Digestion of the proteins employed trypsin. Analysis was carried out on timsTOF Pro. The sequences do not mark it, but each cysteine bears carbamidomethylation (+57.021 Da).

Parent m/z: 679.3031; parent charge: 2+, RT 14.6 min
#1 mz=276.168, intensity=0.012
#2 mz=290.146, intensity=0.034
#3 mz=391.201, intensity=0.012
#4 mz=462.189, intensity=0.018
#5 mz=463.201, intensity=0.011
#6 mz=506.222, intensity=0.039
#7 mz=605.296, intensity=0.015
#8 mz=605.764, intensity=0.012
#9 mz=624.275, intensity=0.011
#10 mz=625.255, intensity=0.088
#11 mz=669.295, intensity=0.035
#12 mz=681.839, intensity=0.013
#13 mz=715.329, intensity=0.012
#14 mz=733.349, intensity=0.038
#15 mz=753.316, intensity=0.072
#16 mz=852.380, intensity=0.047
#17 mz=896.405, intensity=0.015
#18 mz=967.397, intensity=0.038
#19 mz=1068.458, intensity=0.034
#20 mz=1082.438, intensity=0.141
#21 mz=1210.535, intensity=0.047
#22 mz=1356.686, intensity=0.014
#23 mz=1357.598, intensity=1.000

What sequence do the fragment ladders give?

Precursor at m/z 679.3031 and 2+, hence neutral mass 1356.592 Da.

y ladder, read from the C-terminal end, beginning with water plus a proton (19.018):
y2 290.146: +271.128 = a gap that could be D + R
y4 462.189: +172.043 = a gap that could be D + G
y5 625.255: +163.066 = Y
y6 753.316: +128.061 = Q
y7 852.380: +99.064 = V
y8 967.397: +115.017 = D
y9 1082.438: +115.041 = D
y10 1210.535: +128.097 = K
Gap between the last y ion and the whole peptide (MH+): 147.06 = F

We read the b series from the N-terminus, starting from a proton (1.007):
b2 276.168: +275.161 = a gap that could be F + K
b3 391.201: +115.033 = D
b4 506.222: +115.021 = D
b5 605.296: +99.074 = V
b6 733.349: +128.053 = Q
b7 896.405: +163.056 = Y
b9 1068.458: +172.053 = a gap that could be D + G
Gap from the last b ion to MH+ - H2O: 271.13 = a gap that could be D + R

Combined: FKDDVQY<gap 172.053><gap 271.128>. These steps give only the mass of each gap.

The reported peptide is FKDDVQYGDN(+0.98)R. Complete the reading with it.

GD weighs 172.048, for the gap of 172.053.
N(+0.98)R weighs 271.128, for the gap of 271.128.
Calculated mass 1356.595 Da; observed 1356.592 Da.

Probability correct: 99%
Peak annotations:
| m/z | ion |
|---|---|
| 290.146 | y2 |
| 462.189 | y4 |
| 625.255 | y5 |
| 753.316 | y6 |
| 852.380 | y7 |
| 967.397 | y8 |
| 1082.438 | y9 |
| 1210.535 | y10 |
| 605.764 | y10^2 |
| 276.168 | b2 |
| 391.201 | b3 |
| 506.222 | b4 |
| 605.296 | b5 |
| 733.349 | b6 |
| 896.405 | b7 |
| 1068.458 | b9 |
| 715.329 | b6-H2O |
| 1357.598 | precursor |